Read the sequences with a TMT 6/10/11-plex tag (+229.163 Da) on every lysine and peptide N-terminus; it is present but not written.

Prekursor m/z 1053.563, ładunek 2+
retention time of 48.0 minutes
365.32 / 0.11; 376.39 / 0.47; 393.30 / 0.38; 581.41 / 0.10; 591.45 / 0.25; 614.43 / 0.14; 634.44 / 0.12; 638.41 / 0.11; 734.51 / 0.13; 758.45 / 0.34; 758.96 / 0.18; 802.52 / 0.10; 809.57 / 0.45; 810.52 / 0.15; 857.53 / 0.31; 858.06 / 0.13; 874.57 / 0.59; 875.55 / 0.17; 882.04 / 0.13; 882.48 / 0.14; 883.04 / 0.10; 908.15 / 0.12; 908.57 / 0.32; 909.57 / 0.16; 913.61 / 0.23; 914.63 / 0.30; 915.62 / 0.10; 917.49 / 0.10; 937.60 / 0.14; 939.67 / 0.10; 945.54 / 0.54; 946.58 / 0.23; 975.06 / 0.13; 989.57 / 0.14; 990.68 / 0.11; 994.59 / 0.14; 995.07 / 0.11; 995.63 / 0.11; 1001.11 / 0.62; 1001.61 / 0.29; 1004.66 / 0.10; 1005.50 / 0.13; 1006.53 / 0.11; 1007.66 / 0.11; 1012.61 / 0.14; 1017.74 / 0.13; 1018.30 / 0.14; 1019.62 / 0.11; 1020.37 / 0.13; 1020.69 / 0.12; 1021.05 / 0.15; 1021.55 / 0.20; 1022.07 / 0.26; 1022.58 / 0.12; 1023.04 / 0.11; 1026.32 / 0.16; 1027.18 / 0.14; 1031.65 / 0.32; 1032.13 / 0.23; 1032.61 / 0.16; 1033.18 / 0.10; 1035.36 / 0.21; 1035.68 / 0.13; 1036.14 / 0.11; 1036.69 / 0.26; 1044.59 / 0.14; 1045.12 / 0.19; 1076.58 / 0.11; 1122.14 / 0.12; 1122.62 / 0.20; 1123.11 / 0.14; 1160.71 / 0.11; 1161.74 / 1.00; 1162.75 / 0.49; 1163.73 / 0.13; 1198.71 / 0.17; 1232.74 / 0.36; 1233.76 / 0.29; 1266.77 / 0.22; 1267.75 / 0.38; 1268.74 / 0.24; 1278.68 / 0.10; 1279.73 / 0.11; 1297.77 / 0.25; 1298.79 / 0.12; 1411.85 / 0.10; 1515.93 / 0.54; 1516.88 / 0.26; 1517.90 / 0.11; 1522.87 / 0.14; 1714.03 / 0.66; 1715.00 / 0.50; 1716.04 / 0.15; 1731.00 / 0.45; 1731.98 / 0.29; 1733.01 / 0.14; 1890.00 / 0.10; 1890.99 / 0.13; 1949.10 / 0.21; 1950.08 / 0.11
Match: YPTPGEAPGVVGNFN(deam)K, near certain
PTMs: deamidation on N15; Monoisotopic mass: 2105.1199 Da; From protein: Phospholipid-transporting ATPase ABCA1 (Abca1, P41233); Location: 84-99; Taxon: Mus musculus; Stretches of unproven order: P2-T3, P4-E6, P8-G9, G12-N13, F14-N15
Peak identities: {"a1": 365.32, "y1": 376.39, "b1": 393.30, "y9++": 581.41, "b3": 591.45, "y3": 638.41, "y4-H2O": 734.51, "y13++": 758.45, "y5": 809.57, "y5 isotope": 810.52, "y15++": 857.53, "b6": 874.57, "b6 isotope": 875.55, "y6": 908.57, "y6 isotope": 909.57, "b7": 945.54, "b7 isotope": 946.58, "y7-H2O": 989.57, "y7": 1007.66, "prec-H2O++": 1044.59, "y9": 1161.74, "y9 isotope": 1162.75, "b10": 1198.71, "y10": 1232.74, "y10 isotope": 1233.76, "b11-H2O": 1279.73, "b11": 1297.77, "b11 isotope": 1298.79, "y13": 1515.93, "y13 isotope": 1516.88, "y15": 1714.03, "y15 isotope": 1715.00, "b15": 1731.00, "b15 isotope": 1731.98}

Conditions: Organism: Mus musculus. Sample details: material: cerebral cortex; time: adult; extract: N-glycopeptides (HILIC and multi-lectin enrichment, PNGase F deglycosylated); fraction: 9. Protease used: trypsin. Mass spectrometer Orbitrap Fusion Lumos, fragmentation CID. Expect fragment mass errors of up to 0.5 m/z.